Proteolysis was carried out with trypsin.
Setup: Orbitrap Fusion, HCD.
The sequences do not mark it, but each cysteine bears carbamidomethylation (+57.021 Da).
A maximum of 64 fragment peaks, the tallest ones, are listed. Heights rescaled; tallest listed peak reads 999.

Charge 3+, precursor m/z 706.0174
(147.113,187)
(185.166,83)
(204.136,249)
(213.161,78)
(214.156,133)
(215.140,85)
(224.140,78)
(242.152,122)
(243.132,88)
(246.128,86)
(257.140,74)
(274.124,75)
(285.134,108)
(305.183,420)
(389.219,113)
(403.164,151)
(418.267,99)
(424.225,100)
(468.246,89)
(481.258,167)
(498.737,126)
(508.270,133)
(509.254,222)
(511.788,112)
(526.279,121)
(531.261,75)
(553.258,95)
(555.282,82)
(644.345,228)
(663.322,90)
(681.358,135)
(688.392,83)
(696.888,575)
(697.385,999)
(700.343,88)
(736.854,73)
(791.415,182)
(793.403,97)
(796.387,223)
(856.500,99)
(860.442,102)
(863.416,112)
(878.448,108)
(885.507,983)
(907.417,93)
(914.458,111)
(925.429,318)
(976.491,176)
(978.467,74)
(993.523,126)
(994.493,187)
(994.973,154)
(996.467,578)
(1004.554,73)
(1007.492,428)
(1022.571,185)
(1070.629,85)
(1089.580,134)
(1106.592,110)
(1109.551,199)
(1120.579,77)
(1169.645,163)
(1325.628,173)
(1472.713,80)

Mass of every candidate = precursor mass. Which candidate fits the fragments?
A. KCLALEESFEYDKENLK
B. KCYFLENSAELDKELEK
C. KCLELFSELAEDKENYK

KCLELFSELAEDKENYK, choice C.

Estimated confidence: secure
Fragment ions: 147.113 y1; 403.164 internal CLE; 424.225 y3; 498.737 y8++; 531.261 b4; 553.258 y4; 555.282 y9++; 644.345 b5; 663.322 y11++; 681.358 y5; 700.343 precursor-NH3+++; 736.854 y12++; 791.415 b6; 796.387 y6; 860.442 b7-H2O; 878.448 b7; 907.417 y7-H2O; 914.458 y15++; 925.429 y7; 978.467 y8-H2O; 996.467 y8; 1007.492 b8; 1109.551 y9; 1120.579 b9; 1325.628 y11
Likely co-fragmented peptide: QLFHPEQLITGK (2+), giving 204.136 y2; 242.152 b2; 305.183 y3; 389.219 b3; 418.267 y4; 526.279 b4; 885.507 y8; 993.523 b8; 1022.571 y9